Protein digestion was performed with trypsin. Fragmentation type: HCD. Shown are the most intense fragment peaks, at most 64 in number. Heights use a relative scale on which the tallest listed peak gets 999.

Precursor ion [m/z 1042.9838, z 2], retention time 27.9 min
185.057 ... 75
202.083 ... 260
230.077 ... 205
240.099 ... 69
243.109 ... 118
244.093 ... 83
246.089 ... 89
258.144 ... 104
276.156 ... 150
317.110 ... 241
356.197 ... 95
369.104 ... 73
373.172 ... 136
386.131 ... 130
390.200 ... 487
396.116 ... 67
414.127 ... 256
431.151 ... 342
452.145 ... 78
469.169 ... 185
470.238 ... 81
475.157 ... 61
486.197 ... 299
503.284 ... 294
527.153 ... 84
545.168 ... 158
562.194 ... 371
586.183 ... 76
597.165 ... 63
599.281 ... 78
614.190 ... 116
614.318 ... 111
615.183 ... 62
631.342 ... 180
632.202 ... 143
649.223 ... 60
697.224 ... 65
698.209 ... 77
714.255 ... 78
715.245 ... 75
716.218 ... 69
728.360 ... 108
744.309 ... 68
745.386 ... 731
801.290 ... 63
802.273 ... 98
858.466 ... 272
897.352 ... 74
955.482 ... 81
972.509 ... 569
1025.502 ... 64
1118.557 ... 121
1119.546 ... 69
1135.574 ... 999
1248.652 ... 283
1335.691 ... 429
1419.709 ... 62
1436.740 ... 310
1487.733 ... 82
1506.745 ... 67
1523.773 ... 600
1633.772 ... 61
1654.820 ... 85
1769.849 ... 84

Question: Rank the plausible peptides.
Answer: SNDNMSTSIYNINQINEK (0.99)

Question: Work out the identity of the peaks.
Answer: 276.156 = y2, 390.200 = y3, 503.284 = y4, 631.342 = y5, 745.386 = y6, 858.466 = y7, 972.509 = y8, 1135.574 = y9, 1248.652 = y10, 1335.691 = y11, 1436.740 = y12, 1523.773 = y13, 1654.820 = y14, 202.083 = b2, 317.110 = b3, 431.151 = b4, 562.194 = b5, 649.223 = b6, 258.144 = y2-H2O, 373.172 = y3-NH3, 614.318 = y5-NH3, 728.360 = y6-NH3, 955.482 = y8-NH3, 1118.557 = y9-NH3, 1419.709 = y12-NH3, 1506.745 = y13-NH3, 185.057 = b2-NH3, 414.127 = b4-NH3, 545.168 = b5-NH3, 632.202 = b6-NH3, 230.077 = internal ND, 243.109 = internal NQ, 244.093 = internal NE, 246.089 = internal NM, 470.238 = internal NINQ

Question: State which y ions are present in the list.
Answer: y2, y3, y4, y5, y6, y7, y8, y9, y10, y11, y12, y13 and y14.

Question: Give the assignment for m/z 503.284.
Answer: At m/z 503.284: y4, corresponding to the last 4 residues (INEK), charge 1+.

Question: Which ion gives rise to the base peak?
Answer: The signal at m/z 1135.574 corresponds to y9, namely the last 9 residues (YNINQINEK), charge 1+.